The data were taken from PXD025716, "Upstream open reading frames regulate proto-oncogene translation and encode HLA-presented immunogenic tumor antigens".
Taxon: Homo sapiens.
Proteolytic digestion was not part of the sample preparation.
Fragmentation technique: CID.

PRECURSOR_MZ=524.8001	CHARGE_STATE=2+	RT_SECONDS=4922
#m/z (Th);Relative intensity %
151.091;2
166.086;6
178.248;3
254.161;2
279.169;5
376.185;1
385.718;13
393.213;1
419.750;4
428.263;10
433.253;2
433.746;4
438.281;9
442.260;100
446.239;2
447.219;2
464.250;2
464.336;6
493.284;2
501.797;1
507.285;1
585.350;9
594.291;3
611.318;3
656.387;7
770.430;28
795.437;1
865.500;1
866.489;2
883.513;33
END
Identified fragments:
166.086 y1
279.169 y2
393.213 y3
464.250 y4
611.318 y5
795.437 y7
254.161 b2
438.281 b4
585.350 b5
656.387 b6
770.430 b7
385.718 b7^2
883.513 b8
442.260 b8^2
376.185 y3-NH3
446.239 y4-H2O
447.219 y4-NH3
594.291 y5-NH3
865.500 b8-H2O
866.489 b8-NH3
433.253 b8-H2O^2
433.746 b8-NH3^2
Proposed peptide: RPALFANLF [0.99]
Monoisotopic mass: 1047.5866 Da | Precursor error: -0.9 ppm | Protein's organism: Homo sapiens | Observed mass: 1047.586 Da | Residues the ladder does not order: R1-P2, A3-L4